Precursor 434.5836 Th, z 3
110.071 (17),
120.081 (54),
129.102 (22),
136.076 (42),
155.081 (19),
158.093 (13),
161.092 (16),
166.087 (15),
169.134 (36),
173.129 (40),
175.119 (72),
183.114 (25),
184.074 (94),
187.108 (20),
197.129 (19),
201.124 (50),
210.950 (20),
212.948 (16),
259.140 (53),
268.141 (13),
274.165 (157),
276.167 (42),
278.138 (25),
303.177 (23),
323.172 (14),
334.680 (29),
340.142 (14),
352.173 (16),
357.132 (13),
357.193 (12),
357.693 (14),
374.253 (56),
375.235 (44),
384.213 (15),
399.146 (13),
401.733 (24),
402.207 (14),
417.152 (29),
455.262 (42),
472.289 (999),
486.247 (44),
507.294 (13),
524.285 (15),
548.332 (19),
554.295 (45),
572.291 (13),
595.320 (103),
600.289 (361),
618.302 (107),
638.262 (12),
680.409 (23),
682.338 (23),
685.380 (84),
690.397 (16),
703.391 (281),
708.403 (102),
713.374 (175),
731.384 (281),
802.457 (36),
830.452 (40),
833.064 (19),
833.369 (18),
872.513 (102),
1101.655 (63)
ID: EAFRNLVPVTR [0.98]
Modifications: none
Elemental formula: C58H96N18O16
Calculated mass: 1300.7252 Da
Precursor mass error: +2.9 ppm
Share of listed intensity explained: 68%
Bonds covered: 7 of 10
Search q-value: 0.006
Neutral mass: 1300.729 Da
Residues the ladder does not order: E1-A2, F3-N5
Fragment ions:
* 175.119 = y1
* 276.167 = y2
* 375.235 = y3
* 472.289 = y4
* 1101.655 = y9
* 618.302 = b5
* 731.384 = b6
* 830.452 = b7
* 158.093 = y1-NH3
* 259.140 = y2-NH3
* 455.262 = y4-NH3
* 486.247 = b4-H2O
* 600.289 = b5-H2O
* 713.374 = b6-H2O
* 357.193 = b6-H2O++
* 703.391 = a6
* 802.457 = a7
* 169.134 = internal VP-CO
* 173.129 = internal VT-CO
* 183.114 = internal VT-H2O
* 197.129 = internal VP
* 201.124 = internal VT
* 120.081 = imm. F

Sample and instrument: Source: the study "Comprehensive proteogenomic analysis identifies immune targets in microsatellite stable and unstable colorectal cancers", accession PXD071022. The sample material stems from Homo sapiens. The sample: material: primary tumor tissue (colon); clinical group: colorectal adenocarcinoma; extract: HLA class I peptides (W6/32 immunoprecipitation). These are peptides measured without any protease digest. MS/MS acquired on Orbitrap Ascend.